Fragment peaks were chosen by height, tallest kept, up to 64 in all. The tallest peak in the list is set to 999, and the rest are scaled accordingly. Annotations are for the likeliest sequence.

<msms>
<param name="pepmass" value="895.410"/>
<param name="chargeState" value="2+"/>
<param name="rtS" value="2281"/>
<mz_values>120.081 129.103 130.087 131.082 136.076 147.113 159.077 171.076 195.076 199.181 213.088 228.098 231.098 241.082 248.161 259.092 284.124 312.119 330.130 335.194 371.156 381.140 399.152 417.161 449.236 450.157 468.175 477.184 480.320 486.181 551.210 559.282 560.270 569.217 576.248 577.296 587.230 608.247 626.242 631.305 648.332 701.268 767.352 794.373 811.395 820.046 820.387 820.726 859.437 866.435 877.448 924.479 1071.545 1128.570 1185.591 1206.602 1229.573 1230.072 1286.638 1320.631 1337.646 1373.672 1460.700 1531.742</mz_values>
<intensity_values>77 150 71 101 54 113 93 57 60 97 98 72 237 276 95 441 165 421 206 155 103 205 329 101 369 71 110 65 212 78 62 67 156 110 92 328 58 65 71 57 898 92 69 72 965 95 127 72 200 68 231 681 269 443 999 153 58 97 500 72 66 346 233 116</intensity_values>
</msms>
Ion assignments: {"147.113": "y1 +K", "248.161": "y2 +T", "335.194": "y3 +S", "449.236": "y4 +N", "577.296": "y5 +Q", "648.332": "y6 +A", "811.395": "y7 +Y", "924.479": "y8 +L", "1071.545": "y9 +F", "1128.570": "y10 +G", "1185.591": "y11 +G", "1286.638": "y12 +T", "1373.672": "y13 +S", "1460.700": "y14 +S", "1531.742": "y15 +A", "259.092": "b2 +EE", "330.130": "b3 +A", "417.161": "b4 +S", "129.103": "y1-H2O", "130.087": "y1-NH3", "559.282": "y5-H2O", "560.270": "y5-NH3", "631.305": "y6-NH3", "794.373": "y7-NH3", "241.082": "b2-H2O", "312.119": "b3-H2O", "399.152": "b4-H2O", "486.181": "b5-H2O", "587.230": "b6-H2O", "701.268": "b8-H2O", "231.098": "a2", "131.082": "internal AS-CO", "159.077": "internal AS", "120.081": "imm(F)", "136.076": "imm(Y)"}
Best hit: EEASSTGGFLYAQNSTK (high)
Formula: C76H116N20O30; Cleavages seen: 15 of 16; Protein match: Kv channel-interacting protein 4 (KCNIP4, Q6PIL6)

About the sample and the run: The sample comes from Homo sapiens. Fragmented by HCD.